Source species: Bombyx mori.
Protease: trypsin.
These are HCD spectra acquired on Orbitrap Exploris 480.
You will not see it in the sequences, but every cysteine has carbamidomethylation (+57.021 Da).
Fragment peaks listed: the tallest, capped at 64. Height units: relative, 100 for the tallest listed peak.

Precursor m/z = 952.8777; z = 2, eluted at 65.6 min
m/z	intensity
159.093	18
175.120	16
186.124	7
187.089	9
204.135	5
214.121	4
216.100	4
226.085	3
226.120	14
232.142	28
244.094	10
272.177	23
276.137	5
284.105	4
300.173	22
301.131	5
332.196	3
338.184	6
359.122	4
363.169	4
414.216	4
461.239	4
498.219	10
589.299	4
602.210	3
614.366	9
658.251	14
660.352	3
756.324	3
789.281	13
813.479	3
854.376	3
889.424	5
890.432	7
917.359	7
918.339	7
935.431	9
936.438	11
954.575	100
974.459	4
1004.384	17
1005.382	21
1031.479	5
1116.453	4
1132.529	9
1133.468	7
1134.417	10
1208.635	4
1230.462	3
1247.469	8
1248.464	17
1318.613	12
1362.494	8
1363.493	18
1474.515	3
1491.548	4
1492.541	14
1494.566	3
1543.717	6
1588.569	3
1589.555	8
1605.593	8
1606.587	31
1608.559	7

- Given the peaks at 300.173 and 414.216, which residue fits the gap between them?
  A difference of 114.043 is observed; it matches asparagine (N), residue mass 114.043.

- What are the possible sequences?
  - LWNEDNESQMCCYR 0.99

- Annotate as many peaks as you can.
  159.09 is immonium W, 175.12 is y1+, 272.18 is a2+, 300.17 is b2+, 338.18 is y2+, 359.12 is internal-NED, 414.22 is b3+, 498.22 is y3+, 658.25 is y4+, 789.28 is y5+, 917.36 is y6+, 1004.38 is y7+, 1005.38 is y7+ 13C, 1116.45 is b9+, 1230.46 is b10-NH3+, 1247.47 is y9+, 1362.49 is y10+, 1474.52 is y11-NH3+, 1491.55 is y11+, 1588.57 is y12-NH3+, 1605.59 is y12+